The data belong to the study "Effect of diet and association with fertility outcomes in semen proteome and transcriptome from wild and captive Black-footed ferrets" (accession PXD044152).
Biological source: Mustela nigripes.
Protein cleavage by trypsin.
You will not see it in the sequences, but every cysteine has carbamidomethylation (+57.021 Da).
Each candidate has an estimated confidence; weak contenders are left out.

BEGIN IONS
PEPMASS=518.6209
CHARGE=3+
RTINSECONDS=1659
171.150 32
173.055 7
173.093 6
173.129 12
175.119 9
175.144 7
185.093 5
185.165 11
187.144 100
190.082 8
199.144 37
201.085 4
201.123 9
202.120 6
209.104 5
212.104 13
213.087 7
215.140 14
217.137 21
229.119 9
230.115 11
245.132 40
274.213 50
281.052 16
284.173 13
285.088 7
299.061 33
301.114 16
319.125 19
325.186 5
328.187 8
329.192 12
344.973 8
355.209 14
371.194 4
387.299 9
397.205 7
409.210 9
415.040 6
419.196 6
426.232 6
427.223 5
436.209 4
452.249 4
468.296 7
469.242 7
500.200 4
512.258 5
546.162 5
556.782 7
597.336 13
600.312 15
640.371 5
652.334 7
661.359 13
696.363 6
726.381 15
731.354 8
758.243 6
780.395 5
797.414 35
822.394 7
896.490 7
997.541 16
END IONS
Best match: TIQTITVAEEIAHK (prob. 0.99)
PTMs: none
Mass error: -3.3 ppm
Intensity explained: 33%
Bond coverage: 9 of 13
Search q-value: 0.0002
Observed mass: 1552.841 Da
Residues the ladder does not order: T1-I2, Q3-I5, H13-K14
Ions assigned:
a2	187.14
y7	797.41
y9	997.54
y6	726.38
y3	355.21
b2	215.14
y2	284.17
y5	597.34
y12-H2O²⁺	661.36
y8	896.49
y4	468.30
b4-H2O	426.23
y7-NH3	780.40
b6-H2O	640.37
b3-H2O	325.19
b4-NH3	427.22